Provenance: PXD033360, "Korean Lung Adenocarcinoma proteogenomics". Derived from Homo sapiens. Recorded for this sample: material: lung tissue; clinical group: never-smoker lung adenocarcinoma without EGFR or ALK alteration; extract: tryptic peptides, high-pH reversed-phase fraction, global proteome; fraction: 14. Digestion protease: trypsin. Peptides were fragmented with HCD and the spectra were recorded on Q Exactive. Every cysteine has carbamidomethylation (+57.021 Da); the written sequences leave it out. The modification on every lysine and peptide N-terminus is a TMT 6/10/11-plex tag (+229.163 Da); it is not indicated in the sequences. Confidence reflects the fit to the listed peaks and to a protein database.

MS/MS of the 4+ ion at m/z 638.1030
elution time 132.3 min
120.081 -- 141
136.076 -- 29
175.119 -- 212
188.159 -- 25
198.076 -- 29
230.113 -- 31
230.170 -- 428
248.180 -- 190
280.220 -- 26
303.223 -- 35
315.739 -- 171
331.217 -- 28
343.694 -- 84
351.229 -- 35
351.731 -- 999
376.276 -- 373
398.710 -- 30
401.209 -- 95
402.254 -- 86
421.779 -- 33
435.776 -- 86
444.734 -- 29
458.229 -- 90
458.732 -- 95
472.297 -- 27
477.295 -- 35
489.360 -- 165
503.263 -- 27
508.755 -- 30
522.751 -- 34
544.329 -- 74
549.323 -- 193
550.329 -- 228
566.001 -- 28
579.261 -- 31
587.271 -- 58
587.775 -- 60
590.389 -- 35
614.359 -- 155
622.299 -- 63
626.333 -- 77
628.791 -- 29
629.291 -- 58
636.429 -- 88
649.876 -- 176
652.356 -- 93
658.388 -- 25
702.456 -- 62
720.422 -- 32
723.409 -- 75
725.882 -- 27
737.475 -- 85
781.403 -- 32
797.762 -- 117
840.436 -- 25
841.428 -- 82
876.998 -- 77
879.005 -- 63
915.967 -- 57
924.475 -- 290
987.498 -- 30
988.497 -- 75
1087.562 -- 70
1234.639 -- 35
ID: KDPATQQAFVFGQNLRDR (90%)
Formula: C107[13C]8H183N31[15N]2O32 | Monoisotopic mass: 2548.3916 Da | Share of listed intensity explained: 53% | Bonds covered: 8 of 17 | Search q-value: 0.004 | Protein: Ran-binding protein 3 (RANBP3, Q9H6Z4) | Position in protein: 252-269 | Organism: Homo sapiens | Neutral mass: 2548.383 Da | Residues whose order the peaks leave open: K1-D2, P3-A4, T5-Q6, F11-D17
Annotated peaks:
120.081 -- 141 = imm(F)
136.076 -- 29 = ?
175.119 -- 212 = y1
188.159 -- 25 = ?
198.076 -- 29 = ?
230.113 -- 31 = internal-TQ
230.170 -- 428 = tag ion
248.180 -- 190 = ?
280.220 -- 26 = ?
303.223 -- 35 = ?
315.739 -- 171 = ?
331.217 -- 28 = ?
343.694 -- 84 = ?
351.229 -- 35 = ?
351.731 -- 999 = b2²⁺
376.276 -- 373 = ?
398.710 -- 30 = ?
401.209 -- 95 = ?
402.254 -- 86 = ?
421.779 -- 33 = ?
435.776 -- 86 = b4²⁺
444.734 -- 29 = ?
458.229 -- 90 = ?
458.732 -- 95 = ?
472.297 -- 27 = ?
477.295 -- 35 = b5-H2O²⁺
489.360 -- 165 = ?
503.263 -- 27 = y8²⁺
508.755 -- 30 = ?
522.751 -- 34 = ?
544.329 -- 74 = ?
549.323 -- 193 = ?
550.329 -- 228 = b6²⁺
566.001 -- 28 = ?
579.261 -- 31 = ?
587.271 -- 58 = ?
587.775 -- 60 = ?
590.389 -- 35 = ?
614.359 -- 155 = b7²⁺
622.299 -- 63 = ?
626.333 -- 77 = y10²⁺
628.791 -- 29 = ?
629.291 -- 58 = ?
636.429 -- 88 = ?
649.876 -- 176 = b8²⁺
652.356 -- 93 = ?
658.388 -- 25 = ?
702.456 -- 62 = b2
720.422 -- 32 = ?
723.409 -- 75 = b9²⁺
725.882 -- 27 = y12²⁺
737.475 -- 85 = ?
781.403 -- 32 = y13-NH3²⁺
797.762 -- 117 = ?
840.436 -- 25 = y14²⁺
841.428 -- 82 = y7-NH3
876.998 -- 77 = ?
879.005 -- 63 = ?
915.967 -- 57 = y16-NH3²⁺
924.475 -- 290 = y16²⁺
987.498 -- 30 = ?
988.497 -- 75 = y8-NH3
1087.562 -- 70 = y9-NH3
1234.639 -- 35 = y10-NH3